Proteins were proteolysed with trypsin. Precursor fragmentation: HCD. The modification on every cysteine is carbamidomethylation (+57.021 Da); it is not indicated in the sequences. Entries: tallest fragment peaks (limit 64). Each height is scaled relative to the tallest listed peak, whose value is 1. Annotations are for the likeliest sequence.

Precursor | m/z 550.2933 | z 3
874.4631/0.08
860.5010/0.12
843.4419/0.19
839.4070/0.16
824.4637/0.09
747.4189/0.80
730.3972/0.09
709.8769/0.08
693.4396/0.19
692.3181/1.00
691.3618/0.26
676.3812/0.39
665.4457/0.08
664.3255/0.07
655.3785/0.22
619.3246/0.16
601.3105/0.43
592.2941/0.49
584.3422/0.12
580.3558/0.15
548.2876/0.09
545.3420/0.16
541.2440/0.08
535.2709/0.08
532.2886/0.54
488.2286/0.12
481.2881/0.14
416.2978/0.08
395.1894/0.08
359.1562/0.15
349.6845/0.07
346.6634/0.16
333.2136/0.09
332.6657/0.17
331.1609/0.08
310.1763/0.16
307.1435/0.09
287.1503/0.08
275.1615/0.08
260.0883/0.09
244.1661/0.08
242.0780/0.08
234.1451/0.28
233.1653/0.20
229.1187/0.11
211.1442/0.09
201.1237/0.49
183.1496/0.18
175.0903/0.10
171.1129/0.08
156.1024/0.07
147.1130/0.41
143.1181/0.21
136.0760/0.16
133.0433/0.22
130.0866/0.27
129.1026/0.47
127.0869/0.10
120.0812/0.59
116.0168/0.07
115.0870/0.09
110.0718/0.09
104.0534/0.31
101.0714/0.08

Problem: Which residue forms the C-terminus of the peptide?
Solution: K = lysine.

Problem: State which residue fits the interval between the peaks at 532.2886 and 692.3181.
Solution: The gap comes to 160.0295. The residue that fits is cysteine (C) with carbamidomethylation, residue mass 160.0306.

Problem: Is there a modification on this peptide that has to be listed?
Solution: No, none to report.

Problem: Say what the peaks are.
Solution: imm. M 104.0534; imm. F 120.0812; y1-H2O+ 129.1026; y1-NH3+ 130.0866; imm. C(cam) 133.0433; y1+ 147.1130; int PL-CO 183.1496; int LD-CO 201.1237; int PL 211.1442; int LD 229.1187; b2-NH3+ 287.1503; b5++ 346.6634; b6++ 395.1894; y3+ 416.2978; int AMER 488.2286; b4+ 532.2886; y4+ 545.3420; a5+ 664.3255; y5+ 676.3812; b5+ 692.3181; y6-NH3+ 730.3972; y6+ 747.4189; y7+ 860.5010

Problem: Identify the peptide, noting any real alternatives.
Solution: FRLDCPLAMERIK - 99%
Further peaks fit a co-eluting peptide: KADIGVAMGIVGSDVSK/3 at m/z 549.63, with y2+ 234.1451; y3+ 333.2136; y5+ 535.2709; b6+ 584.3422; y6+ 592.2941; b7+ 655.3785; y7+ 691.3618; b9+ 843.4419